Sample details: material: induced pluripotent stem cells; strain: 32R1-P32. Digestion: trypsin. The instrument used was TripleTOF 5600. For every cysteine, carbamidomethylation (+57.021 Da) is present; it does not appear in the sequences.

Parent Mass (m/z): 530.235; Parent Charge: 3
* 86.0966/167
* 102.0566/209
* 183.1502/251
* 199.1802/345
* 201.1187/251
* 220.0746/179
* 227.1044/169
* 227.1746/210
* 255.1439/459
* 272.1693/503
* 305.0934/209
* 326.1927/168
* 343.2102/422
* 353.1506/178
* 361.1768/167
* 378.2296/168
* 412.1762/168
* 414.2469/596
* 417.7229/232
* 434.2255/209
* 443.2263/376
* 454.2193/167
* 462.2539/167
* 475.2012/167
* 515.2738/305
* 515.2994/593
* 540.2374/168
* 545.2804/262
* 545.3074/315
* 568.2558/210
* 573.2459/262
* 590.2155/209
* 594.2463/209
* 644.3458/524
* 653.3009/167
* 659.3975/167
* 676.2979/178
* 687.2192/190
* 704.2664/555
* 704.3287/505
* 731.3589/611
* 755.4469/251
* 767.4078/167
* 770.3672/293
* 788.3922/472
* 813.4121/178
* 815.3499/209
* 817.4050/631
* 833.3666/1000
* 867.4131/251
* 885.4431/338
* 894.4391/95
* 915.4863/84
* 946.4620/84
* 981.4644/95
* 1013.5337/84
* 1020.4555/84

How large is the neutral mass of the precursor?
M = (m/z − 1.00728) × 3 = 1587.683 Da.

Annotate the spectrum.
86.0966: immonium L/I, 102.0566: immonium E, 220.0746: a2, 255.1439: y2-NH3, 272.1693: y2, 305.0934: b3, 343.2102: y3, 414.2469: y4, 434.2255: y9-H2O 2+, 443.2263: y9 2+, 475.2012: b5, 515.2994: y5, 590.2155: b6, 644.3458: y6, 704.2664: b7, 731.3589: y7, 770.3672: y8-H2O, 788.3922: y8, 885.4431: y9, 981.4644: y10-H2O

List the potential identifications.
CSGIGDNPGSETAAPR
Probability: 99%